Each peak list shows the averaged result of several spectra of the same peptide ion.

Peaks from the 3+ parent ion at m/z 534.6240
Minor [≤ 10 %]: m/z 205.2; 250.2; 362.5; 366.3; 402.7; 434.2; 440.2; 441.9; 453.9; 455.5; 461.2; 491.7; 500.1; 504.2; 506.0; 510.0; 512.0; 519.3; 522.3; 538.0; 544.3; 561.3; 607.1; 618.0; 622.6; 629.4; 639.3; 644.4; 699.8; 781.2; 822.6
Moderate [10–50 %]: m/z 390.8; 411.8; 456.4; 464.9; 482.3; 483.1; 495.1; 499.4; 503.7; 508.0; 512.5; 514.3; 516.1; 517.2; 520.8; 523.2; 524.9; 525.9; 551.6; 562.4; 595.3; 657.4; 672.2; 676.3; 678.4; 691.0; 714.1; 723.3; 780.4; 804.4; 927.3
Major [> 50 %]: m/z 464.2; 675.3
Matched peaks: 482.3 [y4], 595.3 [y5 +L], 723.3 [y6 +Q], 780.4 [y7 +G], 390.8 [y7(2+)], 927.3 [y8 +F], 464.2 [y8(2+)], 520.8 [y9(2+) +I], 678.4 [y12(2+) +TTL], 562.4 [b5], 675.3 [b6 +I], 822.6 [b7 +F], 411.8 [b7(2+)], 440.2 [b8(2+) +G], 504.2 [b9(2+) +Q], 699.8 [b12(2+) +LDY], 544.3 [b5-H2O], 657.4 [b6-H2O], 402.7 [b7-H2O(2+)], 691.0 [b12-H2O(2+)], 483.1 [y4 13C], 676.3 [b6 13C]
Proposed sequence: VFTTLIFGQLDYGK
How sure: 0.99
Mods: none | Matched intensity: 47% | Organism: Schizosaccharomyces pombe | Order not fixed by the main ion series: V1-F2, T3-L5, D11-Y12, G13-K14

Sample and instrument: The sample was sourced from Schizosaccharomyces pombe. Fragmentation used: CID. Fragments were measured at unit resolution, so match them within 0.5 m/z.